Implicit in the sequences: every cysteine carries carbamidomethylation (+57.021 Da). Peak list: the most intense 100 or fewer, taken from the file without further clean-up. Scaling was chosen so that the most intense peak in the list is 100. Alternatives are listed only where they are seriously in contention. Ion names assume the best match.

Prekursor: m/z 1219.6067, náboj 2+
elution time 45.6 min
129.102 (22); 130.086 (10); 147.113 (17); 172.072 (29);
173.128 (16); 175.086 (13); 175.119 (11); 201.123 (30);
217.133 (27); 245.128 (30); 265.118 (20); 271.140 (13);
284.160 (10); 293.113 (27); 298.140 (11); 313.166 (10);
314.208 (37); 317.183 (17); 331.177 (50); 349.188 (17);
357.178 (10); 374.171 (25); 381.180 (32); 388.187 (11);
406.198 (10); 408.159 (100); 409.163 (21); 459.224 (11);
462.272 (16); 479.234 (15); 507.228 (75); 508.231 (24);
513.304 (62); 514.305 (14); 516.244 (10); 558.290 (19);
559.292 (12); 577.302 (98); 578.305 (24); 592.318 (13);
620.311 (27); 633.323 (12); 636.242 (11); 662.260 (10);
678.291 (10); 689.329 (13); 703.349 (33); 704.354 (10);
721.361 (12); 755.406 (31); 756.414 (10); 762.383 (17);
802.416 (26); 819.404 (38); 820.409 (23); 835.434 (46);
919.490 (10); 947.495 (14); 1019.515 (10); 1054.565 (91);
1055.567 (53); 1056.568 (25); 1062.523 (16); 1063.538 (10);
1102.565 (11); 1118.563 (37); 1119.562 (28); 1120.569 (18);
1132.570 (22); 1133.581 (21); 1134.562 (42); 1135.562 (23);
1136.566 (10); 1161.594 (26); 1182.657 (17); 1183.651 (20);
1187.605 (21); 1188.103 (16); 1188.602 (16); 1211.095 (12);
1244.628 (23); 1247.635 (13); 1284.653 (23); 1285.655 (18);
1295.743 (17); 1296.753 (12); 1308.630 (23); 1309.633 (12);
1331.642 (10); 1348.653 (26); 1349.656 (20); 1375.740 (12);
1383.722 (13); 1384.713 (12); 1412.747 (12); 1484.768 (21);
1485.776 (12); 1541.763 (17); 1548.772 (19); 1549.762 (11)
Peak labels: 147.113 (y1 +K) | 381.180 (y3 +SM[Oxidation]) | 577.302 (y5 +PV) | 762.383 (y7 +GQ) | 819.404 (y8 +G) | 1019.515 (y10 +TV) | 1348.653 (y13 +TNN) | 1548.772 (y15 +TV) | 172.072 (b2 +GN) | 271.140 (b3 +V) | 678.291 (b6 +PFM[Dioxidation]) | 129.102 (y1-H2O) | 130.086 (y1-NH3) | 317.183 (y3-CH4SO) | 513.304 (y5-CH4SO) | 755.406 (y8-CH4SO) | 1284.653 (y13-CH4SO) | 1383.722 (y14-CH4SO) | 1484.768 (y15-CH4SO) | 1187.605 (precursor-CH4SO++) | 1211.095 (precursor-NH3++) | 284.160 (int PVS) | 314.208 (int VLT) | 408.159 (int PFM[Dioxidation]) | 507.228 (int VPFM[Dioxidation]) | 620.311 (int PFM[Dioxidation]VL) | 721.361 (int PFM[Dioxidation]VLT) | 409.163 (int PFM[Dioxidation] 13C) | 508.231 (int VPFM[Dioxidation] 13C) | 514.305 (y5-CH4SO 13C) | 578.305 (y5 13C) | 756.414 (y8-CH4SO 13C) | 820.409 (y8 13C) | 1188.103 (precursor-CH4SO++ 13C) | 1188.602 (precursor-CH4SO++ 13C2) | 1285.655 (y13-CH4SO 13C) | 1349.656 (y13 13C) | 1485.776 (y15-CH4SO 13C) | 1549.762 (y15 13C)
ID: GNVPFM[Dioxidation]VLTVTNNTVGGQPVSM[Oxidation]K, probability 0.90
Monoisotopic mass: 2437.1981 Da
Precursor mass error: +0.3 ppm
Cleavages seen: 11 of 22
Order taken from the database: G1-N2, P4-M6, V7-L8, T9-V10, T11-N13, T14-V15, G17-Q18, P19-V20, S21-M22

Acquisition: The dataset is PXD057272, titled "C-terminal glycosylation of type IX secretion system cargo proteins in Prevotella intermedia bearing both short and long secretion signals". The sample is from Prevotella intermedia ATCC 25611 = DSM 20706. The sample: strain: ATCC 25611; medium: brain-heart infusion and tryptic soy broth with hemin, vitamin K and cysteine; time: 24 h growth. The protease used was trypsin. Source instrument: Orbitrap Fusion Lumos.